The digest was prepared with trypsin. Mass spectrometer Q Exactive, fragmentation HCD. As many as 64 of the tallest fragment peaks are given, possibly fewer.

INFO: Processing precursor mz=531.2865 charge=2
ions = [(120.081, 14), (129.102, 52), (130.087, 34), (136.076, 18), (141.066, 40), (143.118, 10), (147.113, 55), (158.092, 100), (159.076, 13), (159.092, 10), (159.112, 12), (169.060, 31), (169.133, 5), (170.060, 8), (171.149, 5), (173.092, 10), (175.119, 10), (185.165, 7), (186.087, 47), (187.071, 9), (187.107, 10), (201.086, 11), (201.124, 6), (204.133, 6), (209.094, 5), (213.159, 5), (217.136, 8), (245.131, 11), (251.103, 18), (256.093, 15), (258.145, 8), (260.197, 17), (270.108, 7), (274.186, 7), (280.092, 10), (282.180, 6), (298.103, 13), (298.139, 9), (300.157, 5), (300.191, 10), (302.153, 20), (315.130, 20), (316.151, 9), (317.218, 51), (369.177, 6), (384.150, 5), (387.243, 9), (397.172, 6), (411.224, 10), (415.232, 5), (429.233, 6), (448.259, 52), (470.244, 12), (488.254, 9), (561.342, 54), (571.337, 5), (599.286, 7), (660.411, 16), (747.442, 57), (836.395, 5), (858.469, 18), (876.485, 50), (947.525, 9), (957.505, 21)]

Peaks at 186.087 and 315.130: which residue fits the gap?
The residue matching the gap of 129.043 is glutamate (E), residue mass 129.043.

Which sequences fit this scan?
NAESVLMGIK
Match confidence: secure

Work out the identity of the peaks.
147.113 (y1), 260.197 (y2), 317.218 (y3), 448.259 (y4), 561.342 (y5), 660.411 (y6), 747.442 (y7), 876.485 (y8), 947.525 (y9), 186.087 (b2), 315.130 (b3), 129.102 (y1-H2O), 130.087 (y1-NH3), 300.191 (y3-NH3), 858.469 (y8-H2O), 169.060 (b2-NH3), 298.103 (b3-NH3), 384.150 (b4-H2O), 158.092 (a2), 159.112 (internal-SV-CO), 173.092 (internal-AE-CO), 185.165 (internal-VL-CO), 187.107 (internal-SV), 201.086 (internal-AE), 213.159 (internal-VL), 217.136 (internal-LM-CO), 245.131 (internal-LM), 298.139 (internal-ESV-H2O), 302.153 (internal-LMG), 316.151 (internal-ESV), 429.233 (internal-ESVL)